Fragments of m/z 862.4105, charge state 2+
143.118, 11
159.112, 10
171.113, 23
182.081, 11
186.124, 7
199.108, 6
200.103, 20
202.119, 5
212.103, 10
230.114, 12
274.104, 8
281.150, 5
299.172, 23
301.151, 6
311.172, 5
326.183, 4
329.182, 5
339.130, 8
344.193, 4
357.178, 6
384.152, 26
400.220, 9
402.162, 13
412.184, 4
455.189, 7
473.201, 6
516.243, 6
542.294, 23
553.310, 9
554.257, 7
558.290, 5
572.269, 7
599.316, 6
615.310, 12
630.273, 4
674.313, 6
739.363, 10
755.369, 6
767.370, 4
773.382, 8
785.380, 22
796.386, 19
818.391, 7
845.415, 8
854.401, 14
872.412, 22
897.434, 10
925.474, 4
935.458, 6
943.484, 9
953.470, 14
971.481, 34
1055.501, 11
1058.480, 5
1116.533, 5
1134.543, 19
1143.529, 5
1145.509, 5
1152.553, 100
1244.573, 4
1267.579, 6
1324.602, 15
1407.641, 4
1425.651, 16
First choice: VAQTGDPTGTGKGGESVY - 99%
Calculated mass: 1722.8061 Da
Matched intensity: 58%
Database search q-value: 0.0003
Source protein: Peptidyl-prolyl cis-trans isomerase sig-7 (sig-7, G5EEW6)
Residues: 50-67
Order not fixed by the main ion series: V1-A2, T8-G9, K12-S16
Annotation:
143.118, 11 <a2>
159.112, 10 <unassigned>
171.113, 23 <b2>
182.081, 11 <y1>
186.124, 7 <int GK>
199.108, 6 <int PT>
200.103, 20 <int AQ>
202.119, 5 <int QT-28>
212.103, 10 <int QT-18>
230.114, 12 <int QT>
274.104, 8 <int TGD>
281.150, 5 <y2>
299.172, 23 <b3>
301.151, 6 <int AQT>
311.172, 5 <unassigned>
326.183, 4 <unassigned>
329.182, 5 <unassigned>
339.130, 8 <unassigned>
344.193, 4 <int GTGK>
357.178, 6 <int PTGT>
384.152, 26 <unassigned>
400.220, 9 <b4>
402.162, 13 <int QTGD>
412.184, 4 <unassigned>
455.189, 7 <unassigned>
473.201, 6 <unassigned>
516.243, 6 <unassigned>
542.294, 23 <int PTGTGK>
553.310, 9 <unassigned>
554.257, 7 <b6-18>
558.290, 5 <unassigned>
572.269, 7 <b6>
599.316, 6 <unassigned>
615.310, 12 <unassigned>
630.273, 4 <unassigned>
674.313, 6 <unassigned>
739.363, 10 <y7>
755.369, 6 <unassigned>
767.370, 4 <unassigned>
773.382, 8 <unassigned>
785.380, 22 <unassigned>
796.386, 19 <y8>
818.391, 7 <unassigned>
845.415, 8 <unassigned>
854.401, 14 <unassigned>
872.412, 22 <unassigned>
897.434, 10 <y9>
925.474, 4 <unassigned>
935.458, 6 <unassigned>
943.484, 9 <unassigned>
953.470, 14 <unassigned>
971.481, 34 <unassigned>
1055.501, 11 <y11>
1058.480, 5 <unassigned>
1116.533, 5 <unassigned>
1134.543, 19 <y12-18>
1143.529, 5 <unassigned>
1145.509, 5 <unassigned>
1152.553, 100 <y12>
1244.573, 4 <unassigned>
1267.579, 6 <y13>
1324.602, 15 <y14>
1407.641, 4 <y15-18>
1425.651, 16 <y15>

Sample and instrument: Origin (species): Caenorhabditis elegans. Recorded for this sample: strain: syp-4::ha(ie29); gfp::cosa-1(meIs8); genotype: HA-tagged SYP-4, GFP-tagged COSA-1; material: meiotic nuclei from germline; time: young adult (48 hours after L1); medium: peptone-enriched nematode growth medium with E. coli OP50; treatment: bait: anti-HA antibody (SYP-4::HA); extract: anti-HA immunoprecipitation, in-gel digestion. Enzymatic digestion was performed using chymotrypsin.